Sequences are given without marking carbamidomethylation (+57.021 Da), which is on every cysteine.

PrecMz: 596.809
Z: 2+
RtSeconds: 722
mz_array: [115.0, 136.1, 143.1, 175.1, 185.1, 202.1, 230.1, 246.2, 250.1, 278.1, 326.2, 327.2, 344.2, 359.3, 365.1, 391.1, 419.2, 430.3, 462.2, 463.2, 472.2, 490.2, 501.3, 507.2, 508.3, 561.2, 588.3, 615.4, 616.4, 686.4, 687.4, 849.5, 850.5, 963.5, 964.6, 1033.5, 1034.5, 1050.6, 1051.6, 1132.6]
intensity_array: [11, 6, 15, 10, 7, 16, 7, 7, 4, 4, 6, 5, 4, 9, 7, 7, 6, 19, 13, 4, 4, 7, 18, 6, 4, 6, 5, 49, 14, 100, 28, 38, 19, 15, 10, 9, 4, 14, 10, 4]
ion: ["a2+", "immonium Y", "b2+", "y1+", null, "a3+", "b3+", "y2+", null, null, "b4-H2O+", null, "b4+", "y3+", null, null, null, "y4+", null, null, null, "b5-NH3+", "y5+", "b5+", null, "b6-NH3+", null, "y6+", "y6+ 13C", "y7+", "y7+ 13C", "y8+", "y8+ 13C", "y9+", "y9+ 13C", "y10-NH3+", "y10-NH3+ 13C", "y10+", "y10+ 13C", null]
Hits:
  AASNYANAALAR (secure)
PTMs: none | Formula: C50H81N17O17 | Explained intensity: 86% | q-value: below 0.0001 | Protein's organism: Nitrosopumilus maritimus | Precursor neutral mass: 1191.603 Da

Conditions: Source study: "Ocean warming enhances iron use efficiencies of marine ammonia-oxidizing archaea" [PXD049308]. Sample from Nitrosopumilus maritimus SCM1. Recorded for this sample: strain: SCM1; material: whole cells; medium: trace metal clean medium with 1 mM ammonia. The peptides come from proteins digested with trypsin. MS instrument: Orbitrap Fusion. Fragment m/z values are accurate only to about 0.5.